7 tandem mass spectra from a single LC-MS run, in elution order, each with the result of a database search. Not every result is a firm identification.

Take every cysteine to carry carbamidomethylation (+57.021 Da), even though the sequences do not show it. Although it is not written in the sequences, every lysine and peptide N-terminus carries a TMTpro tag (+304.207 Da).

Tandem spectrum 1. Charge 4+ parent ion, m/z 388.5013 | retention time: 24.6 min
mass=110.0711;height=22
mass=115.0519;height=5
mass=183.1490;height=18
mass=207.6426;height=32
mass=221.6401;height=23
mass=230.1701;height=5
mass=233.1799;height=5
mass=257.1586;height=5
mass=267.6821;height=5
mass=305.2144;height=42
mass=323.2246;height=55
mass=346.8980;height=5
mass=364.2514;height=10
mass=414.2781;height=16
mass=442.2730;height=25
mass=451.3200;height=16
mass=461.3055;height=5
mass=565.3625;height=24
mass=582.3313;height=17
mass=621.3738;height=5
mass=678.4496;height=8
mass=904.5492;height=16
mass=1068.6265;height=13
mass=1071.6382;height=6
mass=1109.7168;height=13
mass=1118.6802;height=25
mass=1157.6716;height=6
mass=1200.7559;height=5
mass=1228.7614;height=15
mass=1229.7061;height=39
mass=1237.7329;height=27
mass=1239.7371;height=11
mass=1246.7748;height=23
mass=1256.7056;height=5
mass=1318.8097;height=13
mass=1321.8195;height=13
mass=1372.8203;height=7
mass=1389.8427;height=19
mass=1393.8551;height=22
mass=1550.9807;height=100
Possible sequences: unknown
Neutral mass: 1549.976 Da

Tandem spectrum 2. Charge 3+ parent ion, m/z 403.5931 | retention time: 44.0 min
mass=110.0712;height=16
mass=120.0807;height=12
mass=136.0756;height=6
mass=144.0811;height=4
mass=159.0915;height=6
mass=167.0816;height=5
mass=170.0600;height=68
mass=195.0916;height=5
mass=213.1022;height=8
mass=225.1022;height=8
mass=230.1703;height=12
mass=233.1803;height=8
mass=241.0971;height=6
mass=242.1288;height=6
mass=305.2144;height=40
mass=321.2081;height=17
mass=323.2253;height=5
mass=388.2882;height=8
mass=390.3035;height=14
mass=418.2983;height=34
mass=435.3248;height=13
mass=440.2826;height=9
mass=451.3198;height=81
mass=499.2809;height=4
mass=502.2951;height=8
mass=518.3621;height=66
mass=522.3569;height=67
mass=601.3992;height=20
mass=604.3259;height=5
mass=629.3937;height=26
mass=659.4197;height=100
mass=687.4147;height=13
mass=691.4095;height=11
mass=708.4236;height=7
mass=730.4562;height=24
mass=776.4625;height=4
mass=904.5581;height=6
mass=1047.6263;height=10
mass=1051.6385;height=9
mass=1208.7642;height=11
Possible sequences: not identified
Neutral mass: 1207.757 Da

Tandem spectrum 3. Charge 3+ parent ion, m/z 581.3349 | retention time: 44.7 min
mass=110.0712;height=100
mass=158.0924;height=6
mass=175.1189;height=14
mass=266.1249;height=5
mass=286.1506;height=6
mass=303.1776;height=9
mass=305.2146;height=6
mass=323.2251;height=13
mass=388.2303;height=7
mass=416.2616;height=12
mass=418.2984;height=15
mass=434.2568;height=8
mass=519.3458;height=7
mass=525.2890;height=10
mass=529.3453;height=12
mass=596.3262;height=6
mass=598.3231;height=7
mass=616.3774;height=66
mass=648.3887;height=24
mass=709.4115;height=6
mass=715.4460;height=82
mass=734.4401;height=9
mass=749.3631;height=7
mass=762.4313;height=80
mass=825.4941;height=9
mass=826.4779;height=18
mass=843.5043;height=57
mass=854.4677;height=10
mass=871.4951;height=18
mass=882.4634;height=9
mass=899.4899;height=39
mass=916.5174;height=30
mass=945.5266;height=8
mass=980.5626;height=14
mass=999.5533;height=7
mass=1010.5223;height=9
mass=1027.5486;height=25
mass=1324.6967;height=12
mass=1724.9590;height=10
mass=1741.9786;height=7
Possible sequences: no reliable match
Neutral mass: 1740.983 Da

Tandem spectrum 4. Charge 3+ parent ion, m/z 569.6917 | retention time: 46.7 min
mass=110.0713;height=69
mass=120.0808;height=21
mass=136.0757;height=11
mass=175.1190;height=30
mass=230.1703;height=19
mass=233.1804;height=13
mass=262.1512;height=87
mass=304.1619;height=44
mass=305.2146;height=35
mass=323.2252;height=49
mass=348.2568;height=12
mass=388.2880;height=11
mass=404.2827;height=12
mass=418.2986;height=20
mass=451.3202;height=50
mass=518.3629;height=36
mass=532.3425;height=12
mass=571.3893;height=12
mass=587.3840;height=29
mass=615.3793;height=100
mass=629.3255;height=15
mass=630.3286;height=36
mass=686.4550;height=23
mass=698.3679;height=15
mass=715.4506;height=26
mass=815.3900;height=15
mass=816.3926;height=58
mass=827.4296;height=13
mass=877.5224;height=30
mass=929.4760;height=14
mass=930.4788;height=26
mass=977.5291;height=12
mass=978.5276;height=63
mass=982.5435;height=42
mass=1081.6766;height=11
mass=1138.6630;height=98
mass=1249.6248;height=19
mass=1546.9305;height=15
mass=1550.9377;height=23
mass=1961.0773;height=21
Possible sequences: not identified
Neutral mass: 1706.053 Da

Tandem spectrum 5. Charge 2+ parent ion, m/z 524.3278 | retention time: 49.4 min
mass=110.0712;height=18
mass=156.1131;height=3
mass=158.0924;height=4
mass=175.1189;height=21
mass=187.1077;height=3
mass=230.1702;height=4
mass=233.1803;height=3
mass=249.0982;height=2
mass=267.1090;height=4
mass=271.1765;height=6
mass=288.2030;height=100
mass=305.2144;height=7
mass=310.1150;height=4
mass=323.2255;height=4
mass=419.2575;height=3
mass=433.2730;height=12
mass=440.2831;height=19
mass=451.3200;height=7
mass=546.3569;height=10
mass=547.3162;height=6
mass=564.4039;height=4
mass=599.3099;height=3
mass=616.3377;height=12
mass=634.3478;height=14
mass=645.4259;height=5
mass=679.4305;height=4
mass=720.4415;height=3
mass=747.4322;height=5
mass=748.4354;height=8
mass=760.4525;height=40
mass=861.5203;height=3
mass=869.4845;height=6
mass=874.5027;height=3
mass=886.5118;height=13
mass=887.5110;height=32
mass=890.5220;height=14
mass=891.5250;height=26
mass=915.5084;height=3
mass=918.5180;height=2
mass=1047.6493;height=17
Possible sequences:
  GILGDLR: 30%
Neutral mass: 1046.641 Da
Annotation:
288.2030: y2
760.4525: b5
175.1189: y1
1047.6493: parent
305.2144: cleaved tag
271.1765: y2-17
645.4259: b4
158.0924: y1-17

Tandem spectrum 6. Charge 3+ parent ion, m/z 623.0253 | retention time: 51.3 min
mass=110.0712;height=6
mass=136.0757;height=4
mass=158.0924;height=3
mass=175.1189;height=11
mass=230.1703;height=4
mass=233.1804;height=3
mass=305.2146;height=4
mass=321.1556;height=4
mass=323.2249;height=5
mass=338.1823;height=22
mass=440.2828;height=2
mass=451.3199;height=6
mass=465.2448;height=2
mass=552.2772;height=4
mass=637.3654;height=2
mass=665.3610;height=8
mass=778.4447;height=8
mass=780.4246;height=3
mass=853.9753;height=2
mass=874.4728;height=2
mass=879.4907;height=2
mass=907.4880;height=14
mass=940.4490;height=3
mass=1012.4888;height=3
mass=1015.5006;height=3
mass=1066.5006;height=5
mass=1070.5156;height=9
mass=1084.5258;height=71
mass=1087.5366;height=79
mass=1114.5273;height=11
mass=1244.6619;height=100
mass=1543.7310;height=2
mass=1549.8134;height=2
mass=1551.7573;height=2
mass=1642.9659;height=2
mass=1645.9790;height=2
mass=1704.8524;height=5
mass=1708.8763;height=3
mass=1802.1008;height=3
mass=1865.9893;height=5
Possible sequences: no reliable match
Neutral mass: 1866.054 Da

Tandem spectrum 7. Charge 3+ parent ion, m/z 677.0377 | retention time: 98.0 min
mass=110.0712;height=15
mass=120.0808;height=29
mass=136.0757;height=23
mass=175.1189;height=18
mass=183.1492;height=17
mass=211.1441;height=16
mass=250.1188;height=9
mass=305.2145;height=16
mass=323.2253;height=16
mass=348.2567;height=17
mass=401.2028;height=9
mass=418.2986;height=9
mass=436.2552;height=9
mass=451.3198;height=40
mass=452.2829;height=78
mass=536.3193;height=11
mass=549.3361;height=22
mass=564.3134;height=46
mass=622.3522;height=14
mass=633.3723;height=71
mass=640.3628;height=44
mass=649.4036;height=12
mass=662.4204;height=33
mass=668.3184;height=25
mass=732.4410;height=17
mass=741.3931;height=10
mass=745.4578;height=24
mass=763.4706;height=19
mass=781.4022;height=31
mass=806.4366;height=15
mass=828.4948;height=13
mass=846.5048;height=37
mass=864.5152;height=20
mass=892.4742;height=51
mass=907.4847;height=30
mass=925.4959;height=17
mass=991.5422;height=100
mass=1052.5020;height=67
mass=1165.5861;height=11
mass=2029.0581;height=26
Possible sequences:
  FPITTICCVPTLFR: 99%
Neutral mass: 2028.091 Da
Annotation:
452.2829: b1
633.3723: y5
1052.5020: y8
892.4742: y7
846.5048: b5-18
662.4204: b3
120.0808: F immonium
745.4578: b4-18
549.3361: b2
864.5152: b5
763.4706: b4
175.1189: y1
732.4410: y6
183.1492: int(PI-28)
305.2145: cleaved tag
211.1441: int(PI)
1165.5861: y9
536.3193: y4

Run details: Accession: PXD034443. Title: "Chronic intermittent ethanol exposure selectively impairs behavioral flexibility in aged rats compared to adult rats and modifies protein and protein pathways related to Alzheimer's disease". The material is from Rattus norvegicus. Conditions of this sample: material: hippocampus; time: aged (70 weeks old at start); tmt mix: ethanol gavage and water gavage rats; fraction: 2. Protein cleavage by trypsin. Analysis was carried out on Q Exactive HF.